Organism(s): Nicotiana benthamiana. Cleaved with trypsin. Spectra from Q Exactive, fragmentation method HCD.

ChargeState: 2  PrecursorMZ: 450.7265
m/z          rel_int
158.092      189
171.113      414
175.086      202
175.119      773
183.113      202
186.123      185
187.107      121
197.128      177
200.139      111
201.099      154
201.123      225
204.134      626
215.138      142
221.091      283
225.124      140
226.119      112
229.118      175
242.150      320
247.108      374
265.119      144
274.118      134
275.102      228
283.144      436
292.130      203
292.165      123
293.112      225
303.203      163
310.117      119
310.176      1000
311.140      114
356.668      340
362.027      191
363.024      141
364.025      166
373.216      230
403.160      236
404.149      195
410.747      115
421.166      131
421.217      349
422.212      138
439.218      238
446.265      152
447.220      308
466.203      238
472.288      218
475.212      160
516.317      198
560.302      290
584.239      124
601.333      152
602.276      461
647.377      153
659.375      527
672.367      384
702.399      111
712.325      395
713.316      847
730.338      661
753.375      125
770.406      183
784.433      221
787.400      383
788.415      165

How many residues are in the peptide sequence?
It contains 7 residues.

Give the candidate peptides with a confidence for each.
{"GIQYEYK": 0.98}

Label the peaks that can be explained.
171.113,b2
292.165,y2-H2O
310.176,y2
356.668,y5-H2O^2
422.212,y6^2
439.218,y3
602.276,y4
712.325,y5-H2O
713.316,y5-NH3
730.338,y5

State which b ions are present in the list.
b2.

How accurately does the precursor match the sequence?
The computed m/z is 450.7267; the error is therefore -0.5 ppm.

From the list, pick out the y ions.
y2, y3, y4, y5 and y6.

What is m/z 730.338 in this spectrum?
mz=730.338; ion=y5; description=the last 5 residues (QYEYK), charge 1+